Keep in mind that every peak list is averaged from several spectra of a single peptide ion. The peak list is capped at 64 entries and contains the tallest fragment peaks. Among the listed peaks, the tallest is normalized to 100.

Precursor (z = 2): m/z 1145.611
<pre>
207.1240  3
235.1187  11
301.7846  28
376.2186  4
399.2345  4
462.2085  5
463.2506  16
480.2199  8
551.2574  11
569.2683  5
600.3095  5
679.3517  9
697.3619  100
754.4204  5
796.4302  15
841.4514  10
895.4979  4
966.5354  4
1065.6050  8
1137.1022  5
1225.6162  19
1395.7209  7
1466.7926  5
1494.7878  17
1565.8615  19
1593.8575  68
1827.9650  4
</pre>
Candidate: RLENQLSPATDVAVVPHSSAAK
Reliability: firm, 99%
Modified residues: none
Formula: C98H164N30O33
Explained intensity: 90%
Bond coverage: 11 of 21
Protein: Lipopolysaccharide assembly protein A (lapA, P0ACV4)
Residues: 80-101
Taxon: Escherichia coli
Order not shown by the fragments: R1-E3, N4-L6, P8-D11, S19-K22
Peaks accounted for: 697.3619 y7; 1593.8575 b15; 1225.6162 b11; 1565.8615 a15; 1494.7878 b14; 463.2506 y5; 796.4302 y8; 235.1187 int(PH); 551.2574 int(PHSSAA); 841.4514 b7; 679.3517 y7-H2O; 1065.6050 y11; 480.2199 int(PHSSA); 1395.7209 b13; 600.3095 y6; 754.4204 b6; 1137.1022 parent-NH3++; 1466.7926 a14; 399.2345 b3; 895.4979 y9; 376.2186 y4; 966.5354 y10; 1827.9650 b17; 207.1240 int(PH-CO)

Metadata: Organism of origin: Escherichia coli. How were the ions fragmented? By HCD.